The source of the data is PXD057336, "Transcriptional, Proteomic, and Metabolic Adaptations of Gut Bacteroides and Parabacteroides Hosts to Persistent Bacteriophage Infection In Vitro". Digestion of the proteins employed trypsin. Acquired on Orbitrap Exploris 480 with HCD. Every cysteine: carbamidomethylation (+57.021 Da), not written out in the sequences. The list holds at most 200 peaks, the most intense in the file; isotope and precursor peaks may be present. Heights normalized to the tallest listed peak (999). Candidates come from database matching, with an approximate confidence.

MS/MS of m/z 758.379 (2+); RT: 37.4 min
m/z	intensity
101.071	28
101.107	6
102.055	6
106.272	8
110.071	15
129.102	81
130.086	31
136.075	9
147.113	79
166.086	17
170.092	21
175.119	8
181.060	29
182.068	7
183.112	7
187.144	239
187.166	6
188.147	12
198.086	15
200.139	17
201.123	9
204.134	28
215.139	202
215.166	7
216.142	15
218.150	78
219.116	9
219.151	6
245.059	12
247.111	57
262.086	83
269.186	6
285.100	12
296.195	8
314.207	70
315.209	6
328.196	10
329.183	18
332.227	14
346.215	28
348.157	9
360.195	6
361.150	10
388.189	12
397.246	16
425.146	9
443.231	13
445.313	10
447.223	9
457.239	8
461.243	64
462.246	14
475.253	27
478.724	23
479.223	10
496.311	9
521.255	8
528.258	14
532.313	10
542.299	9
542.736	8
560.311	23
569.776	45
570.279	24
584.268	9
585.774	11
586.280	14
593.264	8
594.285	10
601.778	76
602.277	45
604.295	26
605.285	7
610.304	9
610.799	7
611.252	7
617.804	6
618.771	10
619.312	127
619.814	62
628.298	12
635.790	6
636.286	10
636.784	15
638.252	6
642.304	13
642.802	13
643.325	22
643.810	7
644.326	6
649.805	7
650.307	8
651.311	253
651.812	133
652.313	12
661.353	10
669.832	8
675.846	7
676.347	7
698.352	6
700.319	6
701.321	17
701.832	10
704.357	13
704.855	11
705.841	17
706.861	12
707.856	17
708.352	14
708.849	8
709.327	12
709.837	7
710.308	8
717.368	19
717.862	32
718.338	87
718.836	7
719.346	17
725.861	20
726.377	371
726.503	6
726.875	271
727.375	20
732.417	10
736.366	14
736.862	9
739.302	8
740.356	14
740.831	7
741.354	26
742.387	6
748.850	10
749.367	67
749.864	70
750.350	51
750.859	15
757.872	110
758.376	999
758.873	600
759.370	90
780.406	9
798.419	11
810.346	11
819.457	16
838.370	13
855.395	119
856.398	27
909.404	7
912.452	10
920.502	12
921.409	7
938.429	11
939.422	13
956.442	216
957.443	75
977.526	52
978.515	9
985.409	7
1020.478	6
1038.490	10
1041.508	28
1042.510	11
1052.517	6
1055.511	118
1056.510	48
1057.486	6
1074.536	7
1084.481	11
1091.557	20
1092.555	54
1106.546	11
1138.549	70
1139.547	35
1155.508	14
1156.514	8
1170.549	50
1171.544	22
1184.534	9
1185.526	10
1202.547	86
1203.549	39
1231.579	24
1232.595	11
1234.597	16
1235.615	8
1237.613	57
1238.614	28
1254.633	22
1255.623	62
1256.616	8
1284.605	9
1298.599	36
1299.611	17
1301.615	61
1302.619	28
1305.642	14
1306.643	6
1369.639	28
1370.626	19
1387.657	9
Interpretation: TIVM(+15.99)VTHNEEQAK
Probability correct: 0.99
Mods: oxidation on M4; Share of listed intensity explained: 81%; Measured neutral mass: 1514.743 Da; Residues whose order the peaks leave open: none
Peak labels: imm Q at 101.071; imm K at 101.107; imm E at 102.055; imm H at 110.071; y1-H2O at 129.102; y1-NH3 at 130.086; y1 at 147.113; a2 at 187.144; a2 iso1 at 188.147; y2-H2O at 200.139; y2-NH3 at 201.123; b2 at 215.139; b2 iso1 at 216.142; y2 at 218.150; VM(+15.99)-CO internal at 219.116; y2 iso1 at 219.151; VM(+15.99) internal at 247.111; b3-H2O at 296.195; b3 at 314.207; b3 iso1 at 315.209; y3-H2O at 328.196; y3-NH3 at 329.183; M(+15.99)VT internal at 348.157; IVM(+15.99) internal at 360.195; b4-CH4SO at 397.246; b4-H2O at 443.231; y4-H2O at 457.239; b4 at 461.243; b4 iso1 at 462.246; y4 at 475.253; y8 2+ at 478.724; y8 2+ iso1 at 479.223; b5-CH4SO at 496.311; b9 2+ at 521.255; y9 2+ at 528.258; a5 at 532.313; b5-H2O at 542.299; b5 at 560.311; y10-CH4SO 2+ at 569.776; y10-CH4SO 2+ iso1 at 570.279; b10 2+ at 585.774; y5-H2O at 586.280; y10-NH3 2+ at 593.264; y10 2+ at 601.778; y10 2+ iso1 at 602.277; y5 at 604.295; y11-CH4SO 2+ at 619.312; y11-CH4SO 2+ iso1 at 619.814; y11-H2O 2+ at 642.304; y11-NH3 2+ at 642.802; b11 2+ at 649.805; b11 2+ iso1 at 650.307; y11 2+ at 651.311; y11 2+ iso1 at 651.812; y11 2+ iso2 at 652.313; b6 at 661.353; y6-H2O at 700.319; y12 2+ at 707.856; y12 2+ iso1 at 708.352; y12 2+ iso2 at 708.849; y6 at 718.338; y6 iso1 at 719.346; prec-CH4SO 2+ at 726.377; prec-CH4SO 2+ iso1 at 726.875; prec-CH4SO 2+ iso2 at 727.375; prec-H2O 2+ at 749.367; prec-NH3 2+ at 749.864; prec 2+ at 758.376; prec 2+ iso1 at 758.873; prec 2+ iso2 at 759.370; b7-H2O at 780.406; b7 at 798.419; y7-NH3 at 838.370; y7 at 855.395; y7 iso1 at 856.398; b8 at 912.452; y8-H2O at 938.429; y8-NH3 at 939.422; y8 at 956.442; y8 iso1 at 957.443; y9-NH3 at 1038.490; b9 at 1041.508; b9 iso1 at 1042.510; y9 at 1055.511; y9 iso1 at 1056.510; b10-CH4SO at 1106.546; y10-CH4SO at 1138.549; y10-CH4SO iso1 at 1139.547; b10 at 1170.549; b10 iso1 at 1171.544; y10-H2O at 1184.534; y10-NH3 at 1185.526; y10 at 1202.547; y10 iso1 at 1203.549; y11-CH4SO at 1237.613; y11-CH4SO iso1 at 1238.614; b11 at 1298.599; b11 iso1 at 1299.611; y11 at 1301.615; y11 iso1 at 1302.619; b12-CH4SO at 1305.642; b12-CH4SO iso1 at 1306.643; b12 at 1369.639
Looks chimeric with: NM(+15.99)YNGTSGTELKGK [z=2] - y2 at 204.134; b2 at 262.086; y3 at 332.227; b3 at 425.146; y4 at 445.313; y8 at 819.457; y9 at 920.502; y10 at 977.526; y12 at 1254.633